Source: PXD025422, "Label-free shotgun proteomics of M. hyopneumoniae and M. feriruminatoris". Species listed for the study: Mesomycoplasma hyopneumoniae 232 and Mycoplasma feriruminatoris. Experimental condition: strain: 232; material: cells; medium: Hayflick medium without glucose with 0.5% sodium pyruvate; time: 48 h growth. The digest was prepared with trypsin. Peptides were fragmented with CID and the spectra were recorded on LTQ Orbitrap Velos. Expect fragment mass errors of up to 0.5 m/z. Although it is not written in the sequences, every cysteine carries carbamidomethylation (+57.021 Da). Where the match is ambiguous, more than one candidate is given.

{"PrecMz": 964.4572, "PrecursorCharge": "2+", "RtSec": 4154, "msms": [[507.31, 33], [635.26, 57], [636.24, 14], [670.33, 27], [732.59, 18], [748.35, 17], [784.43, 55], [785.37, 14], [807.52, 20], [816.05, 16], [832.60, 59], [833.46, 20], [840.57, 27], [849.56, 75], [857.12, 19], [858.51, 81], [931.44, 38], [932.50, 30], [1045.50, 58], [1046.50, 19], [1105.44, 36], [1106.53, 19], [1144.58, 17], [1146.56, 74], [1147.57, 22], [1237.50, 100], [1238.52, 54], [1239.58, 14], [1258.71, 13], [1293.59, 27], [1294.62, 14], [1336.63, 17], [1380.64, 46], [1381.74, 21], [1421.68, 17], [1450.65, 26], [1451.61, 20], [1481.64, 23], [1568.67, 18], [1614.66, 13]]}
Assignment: IVFSTSM(ox)TNFNYSATTK (confidence 0.99)
Modified residues: oxidation on M7; Chemical formula: C85H130N20O29S; Monoisotopic mass: 1926.9033 Da; Precursor mass error: -1.8 ppm; Matched intensity: 59%; Bond coverage: 11 of 16; Precursor neutral mass: 1926.900 Da
Interpreted peaks: 507.31 is y5, 670.33 is y6, 784.43 is y7, 931.44 is y8, 1045.50 is y9, 1146.56 is y10, 1293.59 is y11, 1380.64 is y12, 1481.64 is y13, 1568.67 is y14, 858.51 is y15++, 635.26 is b6, 1144.58 is b10, 1258.71 is b11, 1421.68 is b12, 849.56 is y15-H2O++, 636.24 is b6 isotope, 785.37 is y7 isotope, 1046.50 is y9 isotope, 1147.57 is y10 isotope, 1294.62 is y11 isotope, 1381.74 is y12 isotope